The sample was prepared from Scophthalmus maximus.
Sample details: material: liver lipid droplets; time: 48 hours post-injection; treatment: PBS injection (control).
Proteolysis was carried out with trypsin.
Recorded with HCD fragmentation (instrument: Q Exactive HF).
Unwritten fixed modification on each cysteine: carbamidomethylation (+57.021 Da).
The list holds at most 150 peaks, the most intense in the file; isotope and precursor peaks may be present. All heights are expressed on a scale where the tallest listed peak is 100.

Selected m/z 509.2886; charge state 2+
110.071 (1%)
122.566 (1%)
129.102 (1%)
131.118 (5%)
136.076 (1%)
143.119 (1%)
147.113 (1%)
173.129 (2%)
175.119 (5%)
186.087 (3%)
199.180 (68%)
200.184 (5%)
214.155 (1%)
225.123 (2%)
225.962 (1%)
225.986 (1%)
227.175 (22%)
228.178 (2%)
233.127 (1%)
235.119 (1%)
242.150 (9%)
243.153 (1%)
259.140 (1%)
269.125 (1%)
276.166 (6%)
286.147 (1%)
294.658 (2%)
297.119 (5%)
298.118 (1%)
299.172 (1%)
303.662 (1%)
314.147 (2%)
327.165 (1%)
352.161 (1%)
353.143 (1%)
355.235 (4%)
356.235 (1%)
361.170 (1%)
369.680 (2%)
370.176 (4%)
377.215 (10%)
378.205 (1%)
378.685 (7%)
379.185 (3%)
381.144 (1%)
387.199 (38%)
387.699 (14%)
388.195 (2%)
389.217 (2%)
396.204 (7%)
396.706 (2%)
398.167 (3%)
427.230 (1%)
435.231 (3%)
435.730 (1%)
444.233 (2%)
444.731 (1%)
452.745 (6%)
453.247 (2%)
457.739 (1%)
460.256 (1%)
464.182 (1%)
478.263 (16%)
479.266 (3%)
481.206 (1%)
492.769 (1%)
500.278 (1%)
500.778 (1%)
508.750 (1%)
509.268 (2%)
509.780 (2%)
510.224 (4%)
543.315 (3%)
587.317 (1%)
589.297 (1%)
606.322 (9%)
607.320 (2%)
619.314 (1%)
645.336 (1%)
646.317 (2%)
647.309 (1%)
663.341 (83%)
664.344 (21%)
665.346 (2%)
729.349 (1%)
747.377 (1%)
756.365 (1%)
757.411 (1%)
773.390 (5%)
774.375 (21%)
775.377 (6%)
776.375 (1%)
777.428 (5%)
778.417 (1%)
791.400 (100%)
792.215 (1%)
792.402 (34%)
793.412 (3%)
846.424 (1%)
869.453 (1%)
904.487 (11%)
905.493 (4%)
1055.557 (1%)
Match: LLQGQTTTR [0.99]
Modifications: none
Chemical formula: C42H76N14O15
Mass error: +1.2 ppm
Share of listed intensity explained: 86%
Cleavages seen: 8 of 8
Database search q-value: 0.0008
Precursor neutral mass: 1016.563 Da
Cleavage: one end was not made by the enzyme
Stretches of unproven order: none
Assigned peaks: 175.119 y1, 276.166 y2, 377.215 y3, 478.263 y4, 606.322 y5, 303.662 y5++, 663.341 y6, 791.400 y7, 396.204 y7++, 904.487 y8, 452.745 y8++, 227.175 b2, 355.235 b3, 259.140 y2-NH3, 460.256 y4-H2O, 589.297 y5-NH3, 294.658 y5-H2O++, 645.336 y6-H2O, 646.317 y6-NH3, 773.390 y7-H2O, 774.375 y7-NH3, 387.199 y7-H2O++, 444.233 y8-NH3++, 199.180 a2, 500.278 precursor-H2O++, 500.778 precursor-NH3++, 186.087 int QG, 214.155 int LQ-CO, 242.150 int LQ, 299.172 int LQG, 314.147 int QGQ, 427.230 int LQGQ, 200.184 a2 isotope, 228.178 b2 isotope, 243.153 int LQ isotope, 356.235 b3 isotope, 387.699 y7-H2O++ isotope, 396.706 y7++ isotope, 444.731 y8-NH3++ isotope, 453.247 y8++ isotope, 479.266 y4 isotope, 607.320 y5 isotope, 664.344 y6 isotope, 665.346 y6 2nd isotope, 775.377 y7-NH3 isotope, 776.375 y7-NH3 2nd isotope, 792.402 y7 isotope, 793.412 y7 2nd isotope, 905.493 y8 isotope